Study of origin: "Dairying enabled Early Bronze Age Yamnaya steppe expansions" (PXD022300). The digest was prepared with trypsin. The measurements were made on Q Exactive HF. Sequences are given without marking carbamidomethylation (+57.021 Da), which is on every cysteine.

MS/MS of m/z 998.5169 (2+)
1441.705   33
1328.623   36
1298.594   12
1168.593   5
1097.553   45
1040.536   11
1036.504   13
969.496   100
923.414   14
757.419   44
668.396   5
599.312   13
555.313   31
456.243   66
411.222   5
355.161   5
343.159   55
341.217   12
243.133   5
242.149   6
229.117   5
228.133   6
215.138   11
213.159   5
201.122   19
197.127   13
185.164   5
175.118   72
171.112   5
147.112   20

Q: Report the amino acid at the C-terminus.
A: Arginine, written R.

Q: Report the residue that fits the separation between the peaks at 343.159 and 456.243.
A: A gap of 113.084 fits leucine or isoleucine (L/I), residue mass 113.084.

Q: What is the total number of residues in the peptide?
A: The peptide is 19 residues long.

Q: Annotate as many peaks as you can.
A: y1 = 175.118, y7 = 757.419, y9 = 969.496, y10 = 1040.536, y11 = 1097.553, y12 = 1168.593, y13 = 1328.623, y14 = 1441.705, b3 = 343.159, b4 = 456.243, b5 = 555.313, b6 = 668.396, LV-CO internal = 185.164, LV internal = 213.159, EI-CO internal = 215.138, VQ internal = 228.133, QL internal = 242.149, EI internal = 243.133, VQL internal = 341.217, PEIA internal = 411.222

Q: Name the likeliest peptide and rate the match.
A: DVQLVLCAGAPDTPEIAAR
Conf.: secure, 99%